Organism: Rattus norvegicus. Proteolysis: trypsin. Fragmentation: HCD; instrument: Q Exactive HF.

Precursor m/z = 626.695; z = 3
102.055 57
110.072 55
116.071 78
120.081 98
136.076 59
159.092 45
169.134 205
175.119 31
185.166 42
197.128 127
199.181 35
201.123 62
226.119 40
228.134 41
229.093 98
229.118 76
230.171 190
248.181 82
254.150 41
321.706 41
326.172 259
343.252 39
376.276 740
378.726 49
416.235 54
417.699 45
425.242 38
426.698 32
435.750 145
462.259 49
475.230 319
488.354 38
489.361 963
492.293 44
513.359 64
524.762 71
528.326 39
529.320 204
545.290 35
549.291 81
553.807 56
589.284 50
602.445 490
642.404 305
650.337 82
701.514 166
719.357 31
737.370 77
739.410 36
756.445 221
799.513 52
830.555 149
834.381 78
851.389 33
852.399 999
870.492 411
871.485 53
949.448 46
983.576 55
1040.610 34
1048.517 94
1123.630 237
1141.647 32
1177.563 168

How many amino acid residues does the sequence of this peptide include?
It contains 13 residues.

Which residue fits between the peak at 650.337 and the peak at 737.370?
Subtraction gives 87.033, which matches the residue mass of serine (S) (87.032).

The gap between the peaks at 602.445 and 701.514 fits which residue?
The gap amounts to 99.069; the matching residue is valine (V) at residue mass 99.068.

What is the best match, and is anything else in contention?
* [+229.1629]-TMSTSDPVEVLIK[+229.1629], 99%

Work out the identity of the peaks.
  102.055 Imm-E
  169.134 int. PV-CO
  197.128 int. PV
  201.123 int. VE-CO
  229.118 int. VE
  230.171 whole tag
  326.172 int. PVE
  376.276 y1
  425.242 int. PVEV
  462.259 b2
  489.361 y2
  549.291 b3
  602.445 y3
  650.337 b4
  701.514 y4
  719.357 b5-H2O
  737.370 b5
  830.555 y5
  834.381 b6-H2O
  852.399 b6
  949.448 b7
  1048.517 b8
  1177.563 b9

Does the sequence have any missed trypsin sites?
Zero.

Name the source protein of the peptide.
Protein LYRIC (Mtdh, Q9Z1W6), residues 491 to 503.